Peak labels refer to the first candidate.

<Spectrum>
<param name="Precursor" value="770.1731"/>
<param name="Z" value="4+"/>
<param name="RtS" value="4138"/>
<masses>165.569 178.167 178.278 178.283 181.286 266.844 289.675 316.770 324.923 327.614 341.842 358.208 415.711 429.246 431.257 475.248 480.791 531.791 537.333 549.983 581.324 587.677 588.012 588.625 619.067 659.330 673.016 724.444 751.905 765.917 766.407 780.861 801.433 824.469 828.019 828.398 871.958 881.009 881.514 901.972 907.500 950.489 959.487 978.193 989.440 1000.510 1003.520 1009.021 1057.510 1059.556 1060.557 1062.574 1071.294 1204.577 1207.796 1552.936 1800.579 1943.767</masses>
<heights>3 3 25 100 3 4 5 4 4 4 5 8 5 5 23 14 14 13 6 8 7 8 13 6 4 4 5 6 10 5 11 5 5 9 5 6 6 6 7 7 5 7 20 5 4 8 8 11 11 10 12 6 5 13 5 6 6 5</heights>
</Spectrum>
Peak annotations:
m/z 358.208: y3
m/z 429.246: y4
m/z 431.257: b8(2+)
m/z 480.791: b9(2+)
m/z 537.333: b10(2+)
m/z 549.983: b15(3+)
m/z 587.677: b16(3+)
m/z 588.012: b16(3+) isotope
m/z 659.330: y11(2+)
m/z 724.444: b7
m/z 765.917: precursor-17(4+)
m/z 824.469: b15(2+)
m/z 881.009: b16(2+)
m/z 881.514: b16(2+) isotope
m/z 907.500: b24(3+)
m/z 1057.510: y9
m/z 1059.556: y18(2+)
m/z 1204.577: y10
Match: GRLNVLAHVLGKPYEIIFSEFQHAPNK [0.90]
Chemical formula: C143H221N39O37 | Calculated monoisotopic mass: 3076.6611 Da | Matched intensity: 30% | Backbone bonds with an ion: 10 of 26 | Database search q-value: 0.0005 | Protein match: 2-oxoglutarate dehydrogenase E1 component (odhA, P23129) | Residues: 250-276 | Organism: Bacillus subtilis | Order not shown by the fragments: G1-A7, G11-E15, S19-H23, P25-K27

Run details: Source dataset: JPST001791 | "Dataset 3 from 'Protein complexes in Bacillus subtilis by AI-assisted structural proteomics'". The sample was taken from Bacillus subtilis subsp. subtilis str. 168. Sample details: strain: 168; material: cells, soluble proteome; treatment: in-cell crosslinking with DSSO; extract: crosslinked peptides enriched by cation exchange and size exclusion chromatography. The peptides come from proteins digested with trypsin. Spectra were acquired on Orbitrap Fusion Lumos.